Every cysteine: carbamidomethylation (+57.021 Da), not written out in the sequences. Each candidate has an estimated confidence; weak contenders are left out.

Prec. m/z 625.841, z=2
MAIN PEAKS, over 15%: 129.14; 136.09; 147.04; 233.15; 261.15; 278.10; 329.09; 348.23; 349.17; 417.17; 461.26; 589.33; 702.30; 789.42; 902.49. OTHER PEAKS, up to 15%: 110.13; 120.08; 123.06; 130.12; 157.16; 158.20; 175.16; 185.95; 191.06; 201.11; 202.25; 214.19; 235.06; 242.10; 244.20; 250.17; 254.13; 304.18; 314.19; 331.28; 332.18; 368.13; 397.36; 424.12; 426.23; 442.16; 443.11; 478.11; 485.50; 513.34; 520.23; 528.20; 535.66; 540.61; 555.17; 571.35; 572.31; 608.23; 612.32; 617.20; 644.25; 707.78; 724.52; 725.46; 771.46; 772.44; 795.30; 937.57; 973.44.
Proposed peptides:
1) YNALSLQLSNK 0.99
Modified residues: none
Calculated mass: 1249.6667 Da
Order not fixed by the main ion series: Y1-N2
Fragment ions: 147.04 y1 +K | 261.15 y2 +N | 348.23 y3 +S | 461.26 y4 +L | 589.33 y5 +Q | 702.30 y6 +L | 789.42 y7 +S | 902.49 y8 +L | 278.10 b2 +YN | 349.17 b3 +A | 129.14 y1-H2O | 244.20 y2-NH3 | 571.35 y5-H2O | 572.31 y5-NH3 | 771.46 y7-H2O | 644.25 b6-H2O | 250.17 a2 | 973.44 b9-NH3 or y9

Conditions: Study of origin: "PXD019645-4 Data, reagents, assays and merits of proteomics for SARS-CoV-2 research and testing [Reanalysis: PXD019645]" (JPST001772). Cell lysates digested, fractionated, analysed by LC-MS/MS on an Orbitrap Fusion Lumos. The digest was prepared with trypsin. Instrument of acquisition: Orbitrap Fusion Lumos. Fragments were measured at unit resolution, so match them within 0.5 m/z.